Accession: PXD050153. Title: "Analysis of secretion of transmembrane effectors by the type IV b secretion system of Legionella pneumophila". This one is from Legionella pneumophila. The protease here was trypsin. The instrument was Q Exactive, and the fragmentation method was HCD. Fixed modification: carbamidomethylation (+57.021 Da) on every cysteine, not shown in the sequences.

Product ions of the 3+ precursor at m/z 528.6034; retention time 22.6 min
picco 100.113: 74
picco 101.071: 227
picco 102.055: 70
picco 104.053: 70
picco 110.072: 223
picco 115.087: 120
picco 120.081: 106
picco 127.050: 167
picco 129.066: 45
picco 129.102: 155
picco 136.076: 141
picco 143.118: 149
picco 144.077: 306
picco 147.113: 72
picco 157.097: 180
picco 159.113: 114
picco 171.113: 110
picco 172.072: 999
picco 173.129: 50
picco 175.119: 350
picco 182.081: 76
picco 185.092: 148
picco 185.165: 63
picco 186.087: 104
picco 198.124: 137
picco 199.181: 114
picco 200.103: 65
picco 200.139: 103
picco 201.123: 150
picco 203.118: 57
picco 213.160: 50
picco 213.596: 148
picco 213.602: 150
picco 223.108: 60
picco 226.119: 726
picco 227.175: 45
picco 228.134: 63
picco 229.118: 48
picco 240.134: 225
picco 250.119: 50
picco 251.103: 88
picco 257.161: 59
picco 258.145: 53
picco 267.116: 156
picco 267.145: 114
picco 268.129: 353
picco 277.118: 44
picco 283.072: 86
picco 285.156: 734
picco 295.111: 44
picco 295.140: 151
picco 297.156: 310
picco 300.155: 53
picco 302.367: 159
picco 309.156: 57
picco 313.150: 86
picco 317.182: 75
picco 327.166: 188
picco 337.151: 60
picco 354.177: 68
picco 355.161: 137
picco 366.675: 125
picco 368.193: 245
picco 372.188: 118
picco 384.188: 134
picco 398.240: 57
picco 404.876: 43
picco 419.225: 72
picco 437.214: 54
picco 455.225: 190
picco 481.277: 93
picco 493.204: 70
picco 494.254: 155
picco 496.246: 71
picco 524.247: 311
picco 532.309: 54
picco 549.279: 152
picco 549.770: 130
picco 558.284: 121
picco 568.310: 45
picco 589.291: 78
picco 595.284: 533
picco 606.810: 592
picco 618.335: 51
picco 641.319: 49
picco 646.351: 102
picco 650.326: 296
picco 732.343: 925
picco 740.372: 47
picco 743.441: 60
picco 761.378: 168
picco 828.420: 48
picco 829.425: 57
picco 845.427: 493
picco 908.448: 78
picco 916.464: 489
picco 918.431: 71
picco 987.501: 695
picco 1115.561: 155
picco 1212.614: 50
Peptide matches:
* NGLSPQAAIHAGYER (0.99)
Modified residues: none | Molecular formula: C68H106N22O22 | Share of listed intensity explained: 74% | From protein: Protein translocase subunit SecD (secD, A0A128WSD9) | Measured neutral mass: 1582.788 Da
Matched peaks:
175.12  y1
524.25  y4
595.28  y5
732.34  y6
366.68  y6^2
845.43  y7
916.46  y8
987.50  y9
494.25  y9^2
1115.56  y10
558.28  y10^2
1212.61  y11
606.81  y11^2
650.33  y12^2
172.07  b2
285.16  b3
372.19  b4
549.28  y10-H2O^2
549.77  y10-NH3^2
641.32  y12-H2O^2
267.15  b3-H2O
268.13  b3-NH3
354.18  b4-H2O
355.16  b4-NH3
144.08  a2
257.16  a3
129.07  int. AG
143.12  int. GL-CO
157.10  int. SP-CO
171.11  int. GL
173.13  int. LS-CO
185.09  int. SP
198.12  int. PQ-CO
200.10  int. QA
201.12  int. LS
226.12  int. PQ
240.13  int. GLS-H2O
258.15  int. GLS
295.14  int. SPQ-H2O
297.16  int. PQA
313.15  int. SPQ
368.19  int. PQAA
384.19  int. SPQA
481.28  int. PQAAI
618.34  int. PQAAIH
101.07  imm Q
102.06  imm E
110.07  imm H
136.08  imm Y